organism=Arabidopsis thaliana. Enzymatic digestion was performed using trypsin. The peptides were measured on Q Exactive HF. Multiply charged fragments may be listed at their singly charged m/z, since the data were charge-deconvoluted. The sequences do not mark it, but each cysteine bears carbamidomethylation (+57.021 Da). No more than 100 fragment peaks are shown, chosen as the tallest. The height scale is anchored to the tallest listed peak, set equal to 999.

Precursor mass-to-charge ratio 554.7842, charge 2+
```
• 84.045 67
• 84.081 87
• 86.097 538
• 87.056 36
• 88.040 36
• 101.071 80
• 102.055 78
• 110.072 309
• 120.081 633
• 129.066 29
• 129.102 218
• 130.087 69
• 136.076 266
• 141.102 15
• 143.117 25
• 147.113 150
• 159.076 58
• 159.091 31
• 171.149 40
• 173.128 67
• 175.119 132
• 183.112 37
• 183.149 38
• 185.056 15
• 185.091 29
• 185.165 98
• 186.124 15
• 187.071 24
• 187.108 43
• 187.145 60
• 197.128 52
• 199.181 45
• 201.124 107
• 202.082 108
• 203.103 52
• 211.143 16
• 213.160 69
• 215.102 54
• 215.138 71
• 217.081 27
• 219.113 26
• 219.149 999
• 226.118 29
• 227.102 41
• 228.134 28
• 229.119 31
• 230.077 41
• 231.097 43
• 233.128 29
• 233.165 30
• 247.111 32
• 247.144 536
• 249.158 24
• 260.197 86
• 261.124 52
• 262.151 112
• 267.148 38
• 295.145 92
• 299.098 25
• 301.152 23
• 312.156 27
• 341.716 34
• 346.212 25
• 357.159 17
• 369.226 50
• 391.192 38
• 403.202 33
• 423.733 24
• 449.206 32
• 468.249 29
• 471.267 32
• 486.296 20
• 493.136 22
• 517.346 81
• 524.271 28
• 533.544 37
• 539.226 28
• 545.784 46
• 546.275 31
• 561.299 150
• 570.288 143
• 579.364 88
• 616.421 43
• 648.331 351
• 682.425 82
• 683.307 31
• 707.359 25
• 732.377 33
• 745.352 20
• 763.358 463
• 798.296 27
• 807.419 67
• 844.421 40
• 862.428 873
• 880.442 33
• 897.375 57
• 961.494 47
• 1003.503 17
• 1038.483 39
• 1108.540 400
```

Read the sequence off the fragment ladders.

The precursor, m/z 554.7842 with charge state 2+, has neutral mass 1107.554 Da.

Here is the y series, read from the C-terminus and starting from water plus a proton (19.018):
y1 175.119: +156.101 = R
y2 262.151: +87.032 = S
y3 391.192: +129.041 = E
y5 561.299: +170.107 = perhaps A + V, or G + L/I (order unknown)
y6 648.331: +87.032 = S
y7 763.358: +115.027 = D
y8 862.428: +99.070 = V
y9 961.494: +99.066 = V
Last y ion to MH+: 147.07 = F

b series, read from the N-terminus, beginning at a proton (1.007):
b2 247.144: +246.137 = perhaps F + V (order unknown)
b3 346.212: +99.068 = V

From these steps alone: FVVDS{170.107}ESR.

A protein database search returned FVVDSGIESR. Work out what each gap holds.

- GI: calculated 170.106, observed 170.107
Peptide mass: 1107.556 Da (calculated).

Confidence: 99%
Fragment matches: 84.05: immonium E-H2O, 86.10: immonium L/I, 88.04: immonium D, 102.06: immonium E, 120.08: immonium F, 175.12: y1, 187.11: VD-CO internal, 215.10: VD internal, 217.08: ES internal, 219.15: a2, 247.14: b2, 262.15: y2, 346.21: b3, 391.19: y3, 545.78: precursor-H2O++, 546.28: precursor-NH3++, 561.30: y5, 648.33: y6, 745.35: y7-H2O, 763.36: y7, 844.42: y8-H2O, 862.43: y8, 961.49: y9